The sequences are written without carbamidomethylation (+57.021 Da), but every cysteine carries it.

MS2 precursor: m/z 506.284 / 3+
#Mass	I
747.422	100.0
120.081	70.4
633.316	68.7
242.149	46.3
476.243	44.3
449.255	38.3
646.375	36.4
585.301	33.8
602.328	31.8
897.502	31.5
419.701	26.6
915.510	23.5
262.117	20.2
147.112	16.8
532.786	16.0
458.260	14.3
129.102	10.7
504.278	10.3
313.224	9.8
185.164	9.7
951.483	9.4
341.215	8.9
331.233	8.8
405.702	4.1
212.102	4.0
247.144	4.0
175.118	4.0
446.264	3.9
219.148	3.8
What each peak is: immonium F = 120.081; y(1)-H2O = 129.102; y(1) = 147.112; internal NP = 212.102; internal VF-CO = 219.148; b(3) = 242.149; internal VF = 247.144; internal FN = 262.117; y(3)-H2O = 313.224; y(3) = 331.233; b(4) = 341.215; y(4) = 446.264; y(9)-H2O++ = 449.255; y(9)++ = 458.260; b(6)-NH3 = 585.301; b(6) = 602.328; y(6) = 646.375; y(7) = 747.422; y(9)-H2O = 897.502; y(9) = 915.510
Suggested sequence: AGLVFNPATSLDALK
Confidence: confident
Calculated monoisotopic mass: 1515.8297 Da
Intensity explained: 73%
Bond coverage: 8 of 14
From protein: Ribulose-phosphate 3-epimerase (rpe, Q88QS3)
Organism: Pseudomonas putida

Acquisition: organism=Pseudomonas putida KT2440. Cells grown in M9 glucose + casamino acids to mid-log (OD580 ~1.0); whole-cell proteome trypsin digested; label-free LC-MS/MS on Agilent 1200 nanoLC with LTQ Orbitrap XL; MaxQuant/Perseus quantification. Recorded for this sample: strain: PaW85 (KT2440 isogenic); material: whole cells; genotype: truA deletion; medium: M9 glucose + casamino acids; time: mid-log phase. Protein cleavage by trypsin. Acquisition was done on LTQ Orbitrap XL.